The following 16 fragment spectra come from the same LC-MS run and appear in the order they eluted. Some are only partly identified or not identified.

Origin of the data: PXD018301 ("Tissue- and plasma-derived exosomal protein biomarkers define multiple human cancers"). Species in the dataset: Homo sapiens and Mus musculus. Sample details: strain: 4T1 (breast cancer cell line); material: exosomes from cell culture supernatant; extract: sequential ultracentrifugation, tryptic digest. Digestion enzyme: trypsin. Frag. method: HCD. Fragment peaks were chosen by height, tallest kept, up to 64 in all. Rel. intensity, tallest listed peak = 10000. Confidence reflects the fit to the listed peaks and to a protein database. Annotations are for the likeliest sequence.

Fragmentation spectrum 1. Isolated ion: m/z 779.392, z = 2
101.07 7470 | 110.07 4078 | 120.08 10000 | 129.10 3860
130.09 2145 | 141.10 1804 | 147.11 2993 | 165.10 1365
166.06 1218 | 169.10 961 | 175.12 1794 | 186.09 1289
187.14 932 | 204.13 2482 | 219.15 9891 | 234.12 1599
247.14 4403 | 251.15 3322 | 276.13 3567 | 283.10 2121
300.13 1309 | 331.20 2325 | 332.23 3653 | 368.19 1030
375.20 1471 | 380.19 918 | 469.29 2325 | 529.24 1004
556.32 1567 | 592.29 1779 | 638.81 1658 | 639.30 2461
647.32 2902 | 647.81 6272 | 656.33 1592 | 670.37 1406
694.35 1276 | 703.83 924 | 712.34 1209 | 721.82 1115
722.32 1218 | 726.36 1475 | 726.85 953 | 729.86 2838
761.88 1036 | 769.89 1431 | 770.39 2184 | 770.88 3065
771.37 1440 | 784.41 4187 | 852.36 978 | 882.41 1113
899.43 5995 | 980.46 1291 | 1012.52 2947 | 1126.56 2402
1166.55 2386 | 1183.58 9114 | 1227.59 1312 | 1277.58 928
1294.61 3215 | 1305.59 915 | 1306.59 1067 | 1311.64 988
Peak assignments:
147.11 y1
332.23 y2
469.29 y3
556.32 y4
670.37 y5
784.41 y6
899.43 y7
1012.52 y8
1126.56 y9
1183.58 y10
592.29 y10++
1311.64 y11
656.33 y11++
729.86 y12++
247.14 b2
375.20 b3
129.10 y1-H2O
130.09 y1-NH3
882.41 y7-NH3
1166.55 y10-NH3
1294.61 y11-NH3
647.32 y11-H2O++
647.81 y11-NH3++
529.24 b5-NH3
219.15 a2
770.39 parent-H2O++
770.88 parent-NH3++
186.09 QG internal
276.13 FQ internal
300.13 QGN internal
101.07 Q immonium
110.07 H immonium
120.08 F immonium
Top hit: VFQGNLDNNSHK(+57.02)K (prob. 70%) / something unlisted (prob. 30%)

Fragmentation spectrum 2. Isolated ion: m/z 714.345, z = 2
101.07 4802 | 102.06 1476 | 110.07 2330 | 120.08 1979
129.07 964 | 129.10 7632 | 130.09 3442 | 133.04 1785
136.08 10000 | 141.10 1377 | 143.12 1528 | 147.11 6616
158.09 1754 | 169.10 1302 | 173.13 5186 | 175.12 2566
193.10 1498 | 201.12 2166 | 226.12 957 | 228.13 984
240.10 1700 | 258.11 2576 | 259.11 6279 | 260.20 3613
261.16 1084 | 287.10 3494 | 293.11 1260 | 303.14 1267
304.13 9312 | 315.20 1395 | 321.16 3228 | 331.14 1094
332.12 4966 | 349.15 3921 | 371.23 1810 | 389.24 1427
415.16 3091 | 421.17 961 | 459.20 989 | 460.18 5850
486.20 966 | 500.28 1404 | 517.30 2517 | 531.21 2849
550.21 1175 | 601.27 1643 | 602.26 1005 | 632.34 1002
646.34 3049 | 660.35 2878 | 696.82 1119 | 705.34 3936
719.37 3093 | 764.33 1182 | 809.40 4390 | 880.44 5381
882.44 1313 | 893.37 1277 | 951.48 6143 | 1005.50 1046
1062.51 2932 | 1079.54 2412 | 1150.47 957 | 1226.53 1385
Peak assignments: no assignments
Top hit: unassigned

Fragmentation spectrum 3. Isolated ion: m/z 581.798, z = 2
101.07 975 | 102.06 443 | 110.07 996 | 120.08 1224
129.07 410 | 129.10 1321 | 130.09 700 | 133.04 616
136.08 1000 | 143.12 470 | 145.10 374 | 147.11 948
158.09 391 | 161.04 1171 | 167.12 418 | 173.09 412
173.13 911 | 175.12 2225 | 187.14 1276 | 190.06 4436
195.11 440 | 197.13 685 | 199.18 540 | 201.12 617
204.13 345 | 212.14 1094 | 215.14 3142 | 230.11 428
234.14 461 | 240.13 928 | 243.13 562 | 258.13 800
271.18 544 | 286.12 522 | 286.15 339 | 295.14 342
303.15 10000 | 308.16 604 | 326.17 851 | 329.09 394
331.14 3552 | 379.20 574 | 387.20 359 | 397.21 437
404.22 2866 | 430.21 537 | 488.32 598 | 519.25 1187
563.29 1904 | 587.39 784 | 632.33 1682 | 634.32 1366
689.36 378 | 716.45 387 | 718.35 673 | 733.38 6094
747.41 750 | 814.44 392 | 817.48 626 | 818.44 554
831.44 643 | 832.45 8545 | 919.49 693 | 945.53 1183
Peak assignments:
175.12 y1
404.22 y3
519.25 y4
632.33 y5
733.38 y6
832.45 y7
945.53 y8
331.14 b2
430.21 b3
158.09 y1-NH3
286.15 y2-NH3
387.20 y3-NH3
308.16 y5-NH3++
814.44 y7-H2O
190.06 a1
303.15 a2
173.13 VT-CO internal
187.14 TL-CO internal
197.13 TL-H2O internal
201.12 VT internal
215.14 TL internal
230.11 TQ internal
101.07 Q immonium
133.04 C(cam) immonium
Top hit: (+57.02)-C(+57.02)LVTLDTQR (prob. 70%) / something unlisted (prob. 30%)

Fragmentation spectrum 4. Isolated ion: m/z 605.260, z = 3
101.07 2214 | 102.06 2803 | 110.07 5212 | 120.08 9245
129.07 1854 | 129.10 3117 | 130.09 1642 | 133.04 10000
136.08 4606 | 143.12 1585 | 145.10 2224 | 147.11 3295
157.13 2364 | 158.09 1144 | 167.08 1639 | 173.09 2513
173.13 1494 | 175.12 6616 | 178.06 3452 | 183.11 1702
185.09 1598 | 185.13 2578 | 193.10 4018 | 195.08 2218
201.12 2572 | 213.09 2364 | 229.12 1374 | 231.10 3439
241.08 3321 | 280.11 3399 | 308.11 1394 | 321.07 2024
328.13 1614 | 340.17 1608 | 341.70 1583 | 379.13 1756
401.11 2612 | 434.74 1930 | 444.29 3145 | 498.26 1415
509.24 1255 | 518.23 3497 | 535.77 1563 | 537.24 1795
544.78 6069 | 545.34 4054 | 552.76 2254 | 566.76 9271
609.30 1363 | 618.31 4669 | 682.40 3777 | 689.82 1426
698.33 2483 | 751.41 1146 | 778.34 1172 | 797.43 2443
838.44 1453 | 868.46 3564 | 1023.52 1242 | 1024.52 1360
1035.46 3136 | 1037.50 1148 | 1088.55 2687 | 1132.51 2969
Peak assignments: no assignments
Top hit: no peptide assigned

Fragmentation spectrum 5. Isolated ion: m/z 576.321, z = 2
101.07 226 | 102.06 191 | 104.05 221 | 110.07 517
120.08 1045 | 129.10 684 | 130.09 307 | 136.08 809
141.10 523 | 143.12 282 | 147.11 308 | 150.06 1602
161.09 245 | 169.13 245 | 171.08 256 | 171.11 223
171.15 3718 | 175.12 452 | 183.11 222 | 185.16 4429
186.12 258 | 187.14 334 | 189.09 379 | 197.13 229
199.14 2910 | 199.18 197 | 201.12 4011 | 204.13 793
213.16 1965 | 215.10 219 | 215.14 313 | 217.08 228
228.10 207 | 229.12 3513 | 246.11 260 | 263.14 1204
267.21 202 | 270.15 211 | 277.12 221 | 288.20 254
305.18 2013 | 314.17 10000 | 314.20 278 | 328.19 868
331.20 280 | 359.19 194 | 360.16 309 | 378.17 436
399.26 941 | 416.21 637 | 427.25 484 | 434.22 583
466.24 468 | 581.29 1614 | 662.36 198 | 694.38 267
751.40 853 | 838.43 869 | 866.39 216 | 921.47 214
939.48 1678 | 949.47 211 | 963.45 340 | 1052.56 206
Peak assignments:
204.13 y1
305.18 y2
434.22 y3
581.29 y4
694.38 y5
751.40 y6
838.43 y7
939.48 y8
1052.56 y9
213.16 b2
186.12 y1-H2O
416.21 y3-H2O
921.47 y8-H2O
185.16 a2
228.10 TSG-H2O internal
246.11 TSG internal
359.19 LTSG internal
360.16 FET-H2O internal
378.17 FET internal
102.06 E immonium
120.08 F immonium
Top hit: VLTSGIFETK(+57.02) (prob. 25%) / VLTSGIFE(+57.02)TK (prob. 15%) / something unlisted (prob. 60%)
Positional isomers that this scan does not fully resolve.

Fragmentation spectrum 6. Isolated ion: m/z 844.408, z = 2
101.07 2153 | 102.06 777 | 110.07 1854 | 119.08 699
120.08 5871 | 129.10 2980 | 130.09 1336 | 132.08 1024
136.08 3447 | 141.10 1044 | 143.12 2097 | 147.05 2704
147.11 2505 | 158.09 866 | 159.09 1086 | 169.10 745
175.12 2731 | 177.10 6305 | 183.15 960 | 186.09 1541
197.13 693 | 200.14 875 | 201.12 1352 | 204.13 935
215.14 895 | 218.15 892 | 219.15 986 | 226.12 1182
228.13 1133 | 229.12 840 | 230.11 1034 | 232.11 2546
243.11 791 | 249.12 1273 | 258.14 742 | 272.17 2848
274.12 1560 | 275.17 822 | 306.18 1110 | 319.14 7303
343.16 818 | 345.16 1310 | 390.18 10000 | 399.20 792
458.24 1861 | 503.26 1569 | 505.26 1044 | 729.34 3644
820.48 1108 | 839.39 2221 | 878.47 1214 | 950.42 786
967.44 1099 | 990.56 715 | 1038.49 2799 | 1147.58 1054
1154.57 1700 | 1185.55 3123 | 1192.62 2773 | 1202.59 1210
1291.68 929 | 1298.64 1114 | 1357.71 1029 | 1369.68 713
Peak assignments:
147.11 y1
218.15 y2
505.26 y5
839.39 y8
967.44 y9
1038.49 y10
1185.55 y11
1298.64 y12
1369.68 y13
319.14 b2
390.18 b3
503.26 b4
129.10 y1-H2O
130.09 y1-NH3
200.14 y2-H2O
201.12 y2-NH3
950.42 y9-NH3
177.10 a1
158.09 NA-CO internal
186.09 NA internal
101.07 Q immonium
102.06 E immonium
120.08 F immonium
136.08 Y immonium
Top hit: (+57.02)-FNALFAQGNYSEAAK (prob. 75%) / something unlisted (prob. 25%)

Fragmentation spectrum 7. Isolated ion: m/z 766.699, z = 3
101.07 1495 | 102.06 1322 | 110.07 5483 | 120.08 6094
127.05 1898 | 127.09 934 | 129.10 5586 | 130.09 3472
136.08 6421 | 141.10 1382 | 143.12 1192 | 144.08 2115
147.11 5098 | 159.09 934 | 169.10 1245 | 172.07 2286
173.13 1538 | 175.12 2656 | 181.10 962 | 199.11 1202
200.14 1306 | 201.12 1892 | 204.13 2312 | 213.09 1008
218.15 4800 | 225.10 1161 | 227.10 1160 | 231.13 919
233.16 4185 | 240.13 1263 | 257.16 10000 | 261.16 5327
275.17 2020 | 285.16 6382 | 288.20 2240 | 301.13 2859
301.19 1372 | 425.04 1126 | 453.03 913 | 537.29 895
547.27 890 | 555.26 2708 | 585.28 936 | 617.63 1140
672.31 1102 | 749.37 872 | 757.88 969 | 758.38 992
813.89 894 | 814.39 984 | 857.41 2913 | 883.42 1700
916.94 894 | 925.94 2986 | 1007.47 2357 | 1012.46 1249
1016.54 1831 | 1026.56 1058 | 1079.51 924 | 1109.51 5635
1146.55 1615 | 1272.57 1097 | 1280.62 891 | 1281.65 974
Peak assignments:
147.11 y1
218.15 y2
547.27 y5
1079.51 y9
749.37 y13++
813.89 y14++
857.41 y15++
925.94 y16++
617.63 y16+++
1007.47 y17++
172.07 b1
285.16 b2
585.28 b4
672.31 b5
129.10 y1-H2O
130.09 y1-NH3
200.14 y2-H2O
201.12 y2-NH3
916.94 y16-H2O++
144.08 a1
257.16 a2
225.10 HS internal
301.13 YH internal
102.06 E immonium
110.07 H immonium
120.08 F immonium
136.08 Y immonium
814.39 y14++ isotope
Top hit: (+57.02)-NLYHSEAFSINFRDAEEAK (prob. 90%)
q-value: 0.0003
Organism: Bos taurus

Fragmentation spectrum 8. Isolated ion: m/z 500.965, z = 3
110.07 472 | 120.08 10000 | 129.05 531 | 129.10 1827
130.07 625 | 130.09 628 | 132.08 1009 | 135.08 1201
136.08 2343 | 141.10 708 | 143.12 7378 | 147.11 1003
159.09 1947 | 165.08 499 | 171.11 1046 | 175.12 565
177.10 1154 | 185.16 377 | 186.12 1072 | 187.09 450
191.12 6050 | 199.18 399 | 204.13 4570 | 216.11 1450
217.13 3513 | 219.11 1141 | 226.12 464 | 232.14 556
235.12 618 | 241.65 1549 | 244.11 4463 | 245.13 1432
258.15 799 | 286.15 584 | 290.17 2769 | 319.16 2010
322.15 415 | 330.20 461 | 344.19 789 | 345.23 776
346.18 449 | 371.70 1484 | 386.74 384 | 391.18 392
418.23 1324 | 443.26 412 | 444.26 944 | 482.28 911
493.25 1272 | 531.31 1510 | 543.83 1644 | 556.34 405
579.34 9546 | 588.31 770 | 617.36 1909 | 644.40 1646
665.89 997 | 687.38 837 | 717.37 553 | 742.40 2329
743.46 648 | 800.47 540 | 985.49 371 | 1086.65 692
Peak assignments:
147.11 y1
204.13 y2
319.16 y3
418.23 y4
531.31 y5
644.40 y6
743.46 y7
1086.65 y10
543.83 y10++
617.36 y11++
665.89 y12++
444.26 y12+++
171.11 b2
129.10 y1-H2O
130.09 y1-NH3
186.12 y2-H2O
143.12 a2
344.19 TGK(+57.02) internal
346.18 PFT internal
443.26 TGK(+57.02)V internal
588.31 PFTGK(+57.02) internal
687.38 PFTGK(+57.02)V internal
120.08 F immonium
Top hit: GIPFTGK(+57.02)VLLVDGK (prob. 70%) / something unlisted (prob. 30%)

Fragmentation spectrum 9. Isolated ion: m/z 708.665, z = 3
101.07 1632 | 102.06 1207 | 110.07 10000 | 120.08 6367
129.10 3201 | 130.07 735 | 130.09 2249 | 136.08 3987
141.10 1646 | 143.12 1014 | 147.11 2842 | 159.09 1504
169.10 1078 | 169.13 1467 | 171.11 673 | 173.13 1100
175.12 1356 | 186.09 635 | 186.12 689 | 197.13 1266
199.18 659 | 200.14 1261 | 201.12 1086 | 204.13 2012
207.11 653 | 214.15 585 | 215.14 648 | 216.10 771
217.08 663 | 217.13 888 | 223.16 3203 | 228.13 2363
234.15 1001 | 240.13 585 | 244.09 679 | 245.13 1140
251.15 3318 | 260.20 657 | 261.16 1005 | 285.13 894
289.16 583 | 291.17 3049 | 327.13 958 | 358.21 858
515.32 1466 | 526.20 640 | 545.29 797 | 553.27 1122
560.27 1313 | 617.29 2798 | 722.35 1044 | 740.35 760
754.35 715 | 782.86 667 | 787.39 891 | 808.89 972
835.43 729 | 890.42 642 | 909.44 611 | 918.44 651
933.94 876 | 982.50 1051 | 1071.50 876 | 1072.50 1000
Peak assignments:
147.11 y1
234.15 y2
560.27 y5
251.15 b2
722.35 b6
835.43 b7
982.50 b8
782.86 b12++
129.10 y1-H2O
130.09 y1-NH3
223.16 a2
327.13 DPN internal
102.06 E immonium
110.07 H immonium
120.08 F immonium
Top hit: HLNEIDLFH(+57.02)C(+57.02)IDPNDSK (prob. 20%) / HLNEIDLFHC(+57.02)IDPND(+57.02)SK (prob. 10%) / HLNEIDLFHC(+57.02)ID(+57.02)PNDSK (prob. 10%) / something unlisted (prob. 60%)
Positional isomers that this scan does not fully resolve.

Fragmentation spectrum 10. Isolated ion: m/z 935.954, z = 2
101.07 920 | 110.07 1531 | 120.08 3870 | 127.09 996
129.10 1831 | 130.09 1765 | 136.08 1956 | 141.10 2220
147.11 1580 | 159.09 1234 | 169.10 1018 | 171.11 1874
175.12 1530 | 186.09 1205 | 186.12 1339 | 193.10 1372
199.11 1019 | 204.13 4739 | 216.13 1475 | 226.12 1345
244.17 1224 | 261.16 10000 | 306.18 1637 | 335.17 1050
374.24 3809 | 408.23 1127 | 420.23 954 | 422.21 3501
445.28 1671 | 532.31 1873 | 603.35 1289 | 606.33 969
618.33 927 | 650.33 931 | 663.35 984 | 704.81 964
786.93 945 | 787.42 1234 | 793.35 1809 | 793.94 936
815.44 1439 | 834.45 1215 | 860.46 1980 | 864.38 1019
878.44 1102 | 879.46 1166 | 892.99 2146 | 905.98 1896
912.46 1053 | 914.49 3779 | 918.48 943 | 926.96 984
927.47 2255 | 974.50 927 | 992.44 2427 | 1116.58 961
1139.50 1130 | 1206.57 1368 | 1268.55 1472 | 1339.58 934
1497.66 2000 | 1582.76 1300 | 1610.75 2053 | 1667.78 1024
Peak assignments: no assignments
Top hit: unidentified

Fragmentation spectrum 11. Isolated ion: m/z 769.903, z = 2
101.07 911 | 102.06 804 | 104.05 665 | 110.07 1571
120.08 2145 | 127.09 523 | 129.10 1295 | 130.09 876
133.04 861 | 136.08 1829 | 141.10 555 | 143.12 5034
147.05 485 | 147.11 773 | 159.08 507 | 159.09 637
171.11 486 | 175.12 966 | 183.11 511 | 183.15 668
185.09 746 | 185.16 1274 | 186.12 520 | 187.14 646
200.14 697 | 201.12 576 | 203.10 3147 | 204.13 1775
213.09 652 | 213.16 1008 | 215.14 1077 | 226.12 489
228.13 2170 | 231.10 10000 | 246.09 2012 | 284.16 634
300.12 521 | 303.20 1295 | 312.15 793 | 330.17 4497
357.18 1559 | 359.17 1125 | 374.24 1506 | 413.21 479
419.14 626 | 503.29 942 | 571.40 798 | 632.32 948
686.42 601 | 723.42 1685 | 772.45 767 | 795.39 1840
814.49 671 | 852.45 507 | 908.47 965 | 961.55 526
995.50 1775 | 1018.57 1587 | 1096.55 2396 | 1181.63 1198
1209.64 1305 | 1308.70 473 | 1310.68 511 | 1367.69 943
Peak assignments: no assignments
Top hit: none found

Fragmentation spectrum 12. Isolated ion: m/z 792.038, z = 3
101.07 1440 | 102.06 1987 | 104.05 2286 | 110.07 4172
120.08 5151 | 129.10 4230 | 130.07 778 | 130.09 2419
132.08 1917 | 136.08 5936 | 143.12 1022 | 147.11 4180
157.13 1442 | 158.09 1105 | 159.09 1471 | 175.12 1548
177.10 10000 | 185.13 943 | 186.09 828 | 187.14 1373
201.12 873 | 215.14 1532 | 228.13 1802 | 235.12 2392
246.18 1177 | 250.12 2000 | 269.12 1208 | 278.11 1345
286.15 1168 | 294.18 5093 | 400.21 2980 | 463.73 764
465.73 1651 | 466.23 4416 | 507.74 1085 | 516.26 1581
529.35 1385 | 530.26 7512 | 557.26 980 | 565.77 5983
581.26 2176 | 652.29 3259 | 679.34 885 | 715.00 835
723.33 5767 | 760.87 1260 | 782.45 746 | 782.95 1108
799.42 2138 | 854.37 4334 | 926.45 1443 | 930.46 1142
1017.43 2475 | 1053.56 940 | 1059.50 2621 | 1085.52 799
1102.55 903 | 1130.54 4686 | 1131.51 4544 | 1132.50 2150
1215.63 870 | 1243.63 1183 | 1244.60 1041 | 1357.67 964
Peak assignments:
147.11 y1
294.18 y2
466.23 y4
581.26 y5
652.29 y6
723.33 y7
854.37 y8
1017.43 y9
1085.52 y19++
799.42 b6
400.21 b6++
930.46 b7
465.73 b7++
1059.50 b8
530.26 b8++
1130.54 b9
565.77 b9++
1243.63 b10
1357.67 b11
679.34 b11++
760.87 b12++
129.10 y1-H2O
130.09 y1-NH3
557.26 b9-NH3++
177.10 a1
1102.55 a9
1215.63 a10
157.13 AI-CO internal
185.13 AI internal
228.13 LN internal
250.12 NY-CO internal
278.11 NY internal
102.06 E immonium
104.05 M immonium
120.08 F immonium
136.08 Y immonium
Top hit: (+57.02)-FPNRLNMEAINYMAADGDFK (prob. 60%) / something unlisted (prob. 40%)

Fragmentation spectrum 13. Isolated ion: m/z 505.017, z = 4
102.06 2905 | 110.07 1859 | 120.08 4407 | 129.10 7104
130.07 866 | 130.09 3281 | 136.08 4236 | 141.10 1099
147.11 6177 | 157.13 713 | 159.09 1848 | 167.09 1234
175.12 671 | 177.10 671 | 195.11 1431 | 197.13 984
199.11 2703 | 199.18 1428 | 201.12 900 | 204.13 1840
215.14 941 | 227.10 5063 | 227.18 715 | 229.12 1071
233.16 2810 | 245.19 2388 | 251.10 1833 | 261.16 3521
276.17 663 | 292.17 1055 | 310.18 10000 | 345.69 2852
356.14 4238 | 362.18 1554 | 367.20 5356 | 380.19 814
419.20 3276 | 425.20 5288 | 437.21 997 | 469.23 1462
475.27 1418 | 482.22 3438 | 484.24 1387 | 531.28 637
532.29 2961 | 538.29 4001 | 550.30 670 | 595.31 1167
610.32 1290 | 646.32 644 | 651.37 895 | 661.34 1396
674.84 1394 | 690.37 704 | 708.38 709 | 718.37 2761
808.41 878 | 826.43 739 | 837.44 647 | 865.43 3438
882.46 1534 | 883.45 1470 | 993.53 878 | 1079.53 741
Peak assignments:
147.11 y1
310.18 y2
425.20 y3
538.29 y4
651.37 y5
437.21 b3
550.30 b4
883.45 b6
129.10 y1-H2O
130.09 y1-NH3
292.17 y2-H2O
419.20 b3-H2O
532.29 b4-H2O
718.37 b5-H2O
865.43 b6-H2O
993.53 b7-H2O
610.32 b9-H2O++
674.84 b10-H2O++
102.06 a1
215.14 a2
199.11 PE-CO internal
199.18 LI-CO internal
201.12 ID-CO internal
227.10 PE internal
227.18 LI internal
229.12 ID internal
276.17 FK internal
356.14 PEE internal
469.23 PEEL internal
484.24 KPEE internal
110.07 H immonium
120.08 F immonium
136.08 Y immonium
159.09 W immonium
Top hit: EIH(+57.02)LWFKPEELIDYK (prob. 35%) / (+57.02)-EIHLWFKPEELIDYK (prob. 15%) / E(+57.02)IHLWFKPEELIDYK (prob. 10%) / something unlisted (prob. 40%)
Positional isomers that this scan does not fully resolve.

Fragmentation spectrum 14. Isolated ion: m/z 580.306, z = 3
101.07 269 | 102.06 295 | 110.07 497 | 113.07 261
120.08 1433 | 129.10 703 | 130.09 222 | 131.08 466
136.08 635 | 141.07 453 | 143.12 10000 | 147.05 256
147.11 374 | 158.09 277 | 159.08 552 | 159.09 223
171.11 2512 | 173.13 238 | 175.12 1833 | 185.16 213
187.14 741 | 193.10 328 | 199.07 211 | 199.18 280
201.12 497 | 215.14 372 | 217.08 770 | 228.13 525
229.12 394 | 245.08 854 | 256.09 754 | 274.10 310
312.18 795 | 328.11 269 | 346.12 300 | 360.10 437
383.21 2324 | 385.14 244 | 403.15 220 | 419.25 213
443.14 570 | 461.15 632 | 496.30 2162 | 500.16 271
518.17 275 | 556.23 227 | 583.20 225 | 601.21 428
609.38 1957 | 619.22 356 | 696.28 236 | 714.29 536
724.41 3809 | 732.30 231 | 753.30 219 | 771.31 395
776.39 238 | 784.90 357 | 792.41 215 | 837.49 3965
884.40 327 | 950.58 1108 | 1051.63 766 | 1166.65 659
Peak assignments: no assignments
Top hit: unknown

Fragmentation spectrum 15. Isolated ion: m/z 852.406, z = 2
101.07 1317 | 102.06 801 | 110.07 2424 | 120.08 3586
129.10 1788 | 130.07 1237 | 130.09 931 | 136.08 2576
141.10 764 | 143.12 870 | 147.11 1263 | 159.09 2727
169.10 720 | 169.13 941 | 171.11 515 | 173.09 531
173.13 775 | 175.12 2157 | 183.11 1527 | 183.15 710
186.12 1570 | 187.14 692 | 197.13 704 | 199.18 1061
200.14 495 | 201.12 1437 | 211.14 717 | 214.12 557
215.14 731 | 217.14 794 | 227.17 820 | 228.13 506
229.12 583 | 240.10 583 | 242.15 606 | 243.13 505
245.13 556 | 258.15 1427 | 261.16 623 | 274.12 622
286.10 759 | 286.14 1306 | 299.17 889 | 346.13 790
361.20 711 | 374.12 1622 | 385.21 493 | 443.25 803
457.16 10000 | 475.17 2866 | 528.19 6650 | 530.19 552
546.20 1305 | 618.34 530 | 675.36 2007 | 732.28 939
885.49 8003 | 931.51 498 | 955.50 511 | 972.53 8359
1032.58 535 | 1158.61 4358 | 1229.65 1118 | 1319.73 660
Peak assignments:
175.12 y1
361.20 y2
618.34 y5
675.36 y6
885.49 y8
443.25 y8++
972.53 y9
1158.61 y10
1229.65 y11
374.12 b3
475.17 b4
546.20 b5
732.28 b6
955.50 y9-NH3
457.16 b4-H2O
528.19 b5-H2O
346.13 a3
143.12 IG-CO internal
171.11 IG internal
173.09 TA internal
173.13 VT-CO internal
183.11 VT-H2O internal
183.15 PI-CO internal
201.12 VT internal
211.14 PI internal
228.13 IGG internal
258.15 GSL internal
159.09 W immonium
Top hit: C(+39.99)MVTAWSPIGGSLWR (prob. 70%) / something unlisted (prob. 30%)

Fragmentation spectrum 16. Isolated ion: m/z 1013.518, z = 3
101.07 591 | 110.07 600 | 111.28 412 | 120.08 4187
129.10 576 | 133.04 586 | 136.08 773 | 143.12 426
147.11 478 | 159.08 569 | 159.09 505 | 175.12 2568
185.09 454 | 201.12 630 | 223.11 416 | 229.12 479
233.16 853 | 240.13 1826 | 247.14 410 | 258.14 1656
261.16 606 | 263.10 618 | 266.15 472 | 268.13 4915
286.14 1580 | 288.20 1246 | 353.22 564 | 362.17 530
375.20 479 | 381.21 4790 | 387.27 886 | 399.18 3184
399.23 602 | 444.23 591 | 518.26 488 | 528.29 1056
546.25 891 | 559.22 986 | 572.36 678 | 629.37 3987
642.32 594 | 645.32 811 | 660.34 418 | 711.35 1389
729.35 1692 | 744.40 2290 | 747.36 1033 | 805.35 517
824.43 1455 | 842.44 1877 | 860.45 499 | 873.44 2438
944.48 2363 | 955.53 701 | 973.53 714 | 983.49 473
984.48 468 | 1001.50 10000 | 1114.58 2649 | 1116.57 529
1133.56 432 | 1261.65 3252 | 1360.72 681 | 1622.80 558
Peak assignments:
175.12 y1
288.20 y2
387.27 y3
572.36 y5
629.37 y6
744.40 y7
873.44 y8
944.48 y9
1001.50 y10
1114.58 y11
1261.65 y12
1360.72 y13
1622.80 y15
286.14 b2
399.23 b3
660.34 b5
747.36 b6
860.45 b7
973.53 b8
1133.56 b9
983.49 y10-H2O
984.48 y10-NH3
268.13 b2-H2O
381.21 b3-H2O
642.32 b5-H2O
729.35 b6-H2O
842.44 b7-H2O
955.53 b8-H2O
159.08 a1
258.14 a2
185.09 PS internal
201.12 SL internal
233.16 IF-CO internal
247.14 FV internal
261.16 IF internal
263.10 DF internal
362.17 VDF internal
375.20 IFN internal
546.25 PSVDF internal
645.32 PSVDFV internal
101.07 Q immonium
120.08 F immonium
133.04 C(cam) immonium
Top hit: E(+57.02)VIFNSLLC(+57.02)PSVDFVFLGAEDGGQVLR (prob. 45%) / (+57.02)-EVIFNSLLC(+57.02)PSVDFVFLGAEDGGQVLR (prob. 20%) / something unlisted (prob. 35%)
Positional isomers that this scan does not fully resolve.